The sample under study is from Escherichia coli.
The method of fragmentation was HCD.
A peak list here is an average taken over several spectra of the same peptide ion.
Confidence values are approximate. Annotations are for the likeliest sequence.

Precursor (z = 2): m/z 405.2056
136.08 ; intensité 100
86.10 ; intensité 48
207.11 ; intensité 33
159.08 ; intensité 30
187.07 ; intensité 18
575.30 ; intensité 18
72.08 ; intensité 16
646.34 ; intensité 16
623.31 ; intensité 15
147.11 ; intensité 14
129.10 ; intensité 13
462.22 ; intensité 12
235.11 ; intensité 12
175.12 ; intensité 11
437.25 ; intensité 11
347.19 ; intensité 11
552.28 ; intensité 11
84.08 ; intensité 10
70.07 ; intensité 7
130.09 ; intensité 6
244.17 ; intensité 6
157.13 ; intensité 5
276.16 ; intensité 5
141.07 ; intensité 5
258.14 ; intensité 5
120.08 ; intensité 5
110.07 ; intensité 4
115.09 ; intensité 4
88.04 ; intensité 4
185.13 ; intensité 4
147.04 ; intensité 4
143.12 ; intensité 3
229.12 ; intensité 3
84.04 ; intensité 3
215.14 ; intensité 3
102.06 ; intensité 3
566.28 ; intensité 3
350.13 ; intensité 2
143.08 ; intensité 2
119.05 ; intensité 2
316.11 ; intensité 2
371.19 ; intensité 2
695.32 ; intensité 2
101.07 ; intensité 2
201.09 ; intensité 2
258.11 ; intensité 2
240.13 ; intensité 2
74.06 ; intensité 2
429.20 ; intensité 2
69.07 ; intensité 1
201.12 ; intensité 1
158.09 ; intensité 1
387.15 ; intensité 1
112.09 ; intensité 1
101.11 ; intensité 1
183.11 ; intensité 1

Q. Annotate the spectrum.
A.
147.11 y1 +K
276.16 y2 +E
347.19 y3 +A
462.22 y4 +D
575.30 y5 +I
646.34 y6 +A
235.11 b2 +YA
129.10 y1-H2O
130.09 y1-NH3
258.14 y2-H2O
207.11 a2
157.13 internal AI-CO
159.08 internal DA-CO
185.13 internal AI
187.07 internal DA
201.09 internal AE
201.12 internal ID-CO
229.12 internal ID
316.11 internal DAE
371.19 internal AIDA
429.20 internal IDAE
84.04 immonium E-H2O
84.08 immonium K-NH3
86.10 immonium L/I
88.04 immonium D
101.11 immonium K
102.06 immonium E
136.08 immonium Y

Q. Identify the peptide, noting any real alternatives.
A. YAIDAEK, 99%

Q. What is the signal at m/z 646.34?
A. The annotation at m/z 646.34 is y6, which stands for the last 6 residues (AIDAEK), charge 1+.

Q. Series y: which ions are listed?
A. y1, y2, y3, y4, y5 and y6.